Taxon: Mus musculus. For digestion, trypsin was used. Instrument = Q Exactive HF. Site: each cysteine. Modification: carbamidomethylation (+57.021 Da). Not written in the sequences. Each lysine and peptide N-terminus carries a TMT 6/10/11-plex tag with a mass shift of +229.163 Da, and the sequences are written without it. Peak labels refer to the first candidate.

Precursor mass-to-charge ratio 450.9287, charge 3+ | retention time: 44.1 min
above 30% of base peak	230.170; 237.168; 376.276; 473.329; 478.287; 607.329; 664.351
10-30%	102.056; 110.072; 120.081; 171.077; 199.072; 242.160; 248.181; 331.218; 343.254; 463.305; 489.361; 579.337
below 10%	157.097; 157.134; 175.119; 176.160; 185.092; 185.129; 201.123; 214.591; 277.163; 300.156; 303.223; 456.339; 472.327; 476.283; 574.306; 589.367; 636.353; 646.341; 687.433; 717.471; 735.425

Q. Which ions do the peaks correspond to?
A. 376.276 (y1 +K), 473.329 (y2 +P), 237.168 (y2++), 331.218 (b1 +T), 478.287 (b2 +F), 607.329 (b3 +E), 664.351 (b4 +G), 646.341 (b4-H2O), 303.223 (a1), 579.337 (a3), 636.353 (a4), 157.097 (GV internal), 102.056 (Imm-E), 120.081 (Imm-F), 230.170 (tag ion)

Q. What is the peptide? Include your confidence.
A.
#1 TFEGVDPK: 99%

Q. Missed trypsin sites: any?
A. Count: 0.